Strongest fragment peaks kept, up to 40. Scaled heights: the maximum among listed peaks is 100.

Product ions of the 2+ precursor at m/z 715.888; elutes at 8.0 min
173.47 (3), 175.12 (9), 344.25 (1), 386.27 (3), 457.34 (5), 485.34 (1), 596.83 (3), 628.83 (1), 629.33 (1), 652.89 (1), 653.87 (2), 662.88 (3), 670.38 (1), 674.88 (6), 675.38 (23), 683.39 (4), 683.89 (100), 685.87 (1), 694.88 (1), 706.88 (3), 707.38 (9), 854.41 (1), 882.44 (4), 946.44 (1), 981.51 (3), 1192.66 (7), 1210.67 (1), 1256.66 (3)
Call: (tmt)-RVPM(ox)GVQAGDR
Reliability: probable, 90%
Modified residues: a TMT 6/10/11-plex tag on the N-terminus and oxidation on M4; Monoisotopic mass: 1429.7663 Da; Share of listed intensity explained: 74%; Bonds covered: 3 of 10; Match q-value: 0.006; Organism: Chaetomium thermophilum; Neutral mass: 1429.761 Da
Ion assignments:
683.89 precursor-CH4SO++
175.12 y(1)
707.38 precursor-NH3++
1192.66 b(10)-CH4SO
457.34 a(2)
882.44 y(9)-CH4SO
386.27 b(1)
1256.66 b(10)
706.88 precursor-H2O++
981.51 y(10)-CH4SO
946.44 y(9)
485.34 b(2)
629.33 b(10)++ isotope
628.83 b(10)++

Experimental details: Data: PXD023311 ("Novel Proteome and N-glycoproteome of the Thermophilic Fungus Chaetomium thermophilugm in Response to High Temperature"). organism=Thermochaetoides thermophila. Sample details: strain: CGMCC 3.17990; material: mycelium; medium: CCM medium; time: 3 days growth; temperature: 30, 50 and 55 °C mixed in one TMT set; fraction: 18. The enzyme used for digestion was trypsin. MS/MS on Q Exactive Plus, fragmentation by HCD.